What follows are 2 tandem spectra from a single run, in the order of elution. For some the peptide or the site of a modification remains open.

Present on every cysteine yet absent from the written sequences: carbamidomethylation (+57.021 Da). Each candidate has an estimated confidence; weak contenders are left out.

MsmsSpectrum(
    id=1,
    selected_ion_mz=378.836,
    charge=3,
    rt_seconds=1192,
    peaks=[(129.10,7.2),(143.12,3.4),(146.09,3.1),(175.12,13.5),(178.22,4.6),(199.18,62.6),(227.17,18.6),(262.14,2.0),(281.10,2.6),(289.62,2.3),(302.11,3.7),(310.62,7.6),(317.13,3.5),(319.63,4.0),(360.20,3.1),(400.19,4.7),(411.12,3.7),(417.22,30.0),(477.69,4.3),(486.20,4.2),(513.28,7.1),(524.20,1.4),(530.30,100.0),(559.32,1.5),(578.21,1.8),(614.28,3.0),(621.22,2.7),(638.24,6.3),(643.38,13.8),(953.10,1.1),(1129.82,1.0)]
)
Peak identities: -
Matches: no peptide assigned

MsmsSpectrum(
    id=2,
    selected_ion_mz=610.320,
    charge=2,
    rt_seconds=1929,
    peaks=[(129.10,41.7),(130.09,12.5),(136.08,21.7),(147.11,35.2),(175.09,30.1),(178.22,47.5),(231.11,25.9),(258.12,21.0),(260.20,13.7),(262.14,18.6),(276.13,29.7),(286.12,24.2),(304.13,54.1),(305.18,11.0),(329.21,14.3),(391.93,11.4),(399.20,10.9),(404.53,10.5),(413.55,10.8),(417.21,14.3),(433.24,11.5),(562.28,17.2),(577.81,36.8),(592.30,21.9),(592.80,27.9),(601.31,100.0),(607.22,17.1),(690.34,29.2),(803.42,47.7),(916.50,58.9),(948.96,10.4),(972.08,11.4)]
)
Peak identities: -
Matches: unidentified

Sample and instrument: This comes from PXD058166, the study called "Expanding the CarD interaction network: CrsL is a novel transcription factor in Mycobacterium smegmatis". Sample source (organism): Mycolicibacterium smegmatis. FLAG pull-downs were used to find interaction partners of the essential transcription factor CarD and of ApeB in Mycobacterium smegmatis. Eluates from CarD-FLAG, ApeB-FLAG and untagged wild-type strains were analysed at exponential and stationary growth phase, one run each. Experimental condition: material: cells; genotype: CarD-FLAG; treatment: anhydrotetracycline induction; dose: 1 ng/mL anhydrotetracycline; time: exponential phase (6 h); medium: Middlebrook 7H9 with 0.2% glycerol and 0.05% Tween 80; extract: anti-FLAG immunoprecipitation eluate. The sample was digested using trypsin. Data were collected with HCD fragmentation on Orbitrap Fusion Lumos.